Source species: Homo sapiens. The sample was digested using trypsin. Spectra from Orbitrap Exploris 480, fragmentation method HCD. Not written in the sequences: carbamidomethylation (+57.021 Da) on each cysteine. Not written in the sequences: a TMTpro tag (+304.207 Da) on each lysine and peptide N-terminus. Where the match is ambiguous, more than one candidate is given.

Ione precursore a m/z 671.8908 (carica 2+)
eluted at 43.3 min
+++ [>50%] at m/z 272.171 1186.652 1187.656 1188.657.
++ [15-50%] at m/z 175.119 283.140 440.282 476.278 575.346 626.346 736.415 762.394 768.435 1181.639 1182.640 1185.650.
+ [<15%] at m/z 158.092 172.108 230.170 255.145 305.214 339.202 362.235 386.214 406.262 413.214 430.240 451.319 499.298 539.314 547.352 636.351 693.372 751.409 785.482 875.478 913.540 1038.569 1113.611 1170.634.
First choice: GNVPLQPSAR
Match confidence: almost certain, 99%
PTMs: only the fixed ones | Formula: C52[13C]7H100N16[15N]2O17 | Calculated monoisotopic mass: 1341.7689 Da | Explained intensity: 22% | Backbone bonds with an ion: 6 of 9 | Observed mass: 1341.767 Da | Stretches of unproven order: P4-L5, P7-A9
Marked peaks: [(158.092, "y1-NH3"), (175.119, "y1"), (305.214, "cleaved tag"), (339.202, "internal PLQ"), (362.235, "b1"), (413.214, "y4-NH3"), (430.240, "y4"), (476.278, "b2"), (547.352, "a3"), (575.346, "b3"), (751.409, "y7-NH3"), (768.435, "y7"), (785.482, "b5"), (913.540, "b6")]